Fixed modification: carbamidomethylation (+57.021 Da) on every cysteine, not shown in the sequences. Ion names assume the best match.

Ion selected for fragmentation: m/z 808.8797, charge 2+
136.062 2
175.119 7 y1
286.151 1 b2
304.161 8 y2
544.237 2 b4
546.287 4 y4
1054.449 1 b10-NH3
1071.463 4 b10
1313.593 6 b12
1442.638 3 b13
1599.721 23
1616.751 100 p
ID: REEENAAAAEIEER
Est. probability: 90%
Modified residues: none; Chemical formula: C64H105N21O28; Calculated monoisotopic mass: 1615.7438 Da; Error: +0.7 ppm; Explained intensity: 85%; Bond coverage: 5 of 13; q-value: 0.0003; Precursor neutral mass: 1615.745 Da; Order not shown by the fragments: R1-E2, N5-E10, I11-E12

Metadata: Proteolysis was carried out with trypsin.